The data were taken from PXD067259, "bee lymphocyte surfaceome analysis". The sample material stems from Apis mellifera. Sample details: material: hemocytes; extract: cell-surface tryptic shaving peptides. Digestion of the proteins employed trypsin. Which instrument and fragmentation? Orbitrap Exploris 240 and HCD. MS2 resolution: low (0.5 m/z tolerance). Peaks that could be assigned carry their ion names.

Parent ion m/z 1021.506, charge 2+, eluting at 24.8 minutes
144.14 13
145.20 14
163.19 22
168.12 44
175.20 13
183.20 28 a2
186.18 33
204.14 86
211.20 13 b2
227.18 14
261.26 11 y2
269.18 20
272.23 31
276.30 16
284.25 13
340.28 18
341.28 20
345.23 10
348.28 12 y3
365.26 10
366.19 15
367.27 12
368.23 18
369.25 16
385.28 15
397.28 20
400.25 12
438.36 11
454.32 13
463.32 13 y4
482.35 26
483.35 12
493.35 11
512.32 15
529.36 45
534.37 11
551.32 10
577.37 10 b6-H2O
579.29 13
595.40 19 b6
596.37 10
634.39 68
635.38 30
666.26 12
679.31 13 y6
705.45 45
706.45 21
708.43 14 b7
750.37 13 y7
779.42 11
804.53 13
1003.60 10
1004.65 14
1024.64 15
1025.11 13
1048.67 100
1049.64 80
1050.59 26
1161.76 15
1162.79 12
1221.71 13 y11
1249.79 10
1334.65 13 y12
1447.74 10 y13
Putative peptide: LPPSTVILNQNDASEDSNK
Confidence: fairly confident
Other contenders: none found
Mods: none | Theoretical neutral mass: 2040.9964 Da | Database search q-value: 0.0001 | From protein: Septin-7 isoform X1 (725834, A0A7M7L3X1) | Location: 197-215 | Stretches of unproven order: L1-P2, P3-V6, N9-D12, S14-E15, N18-K19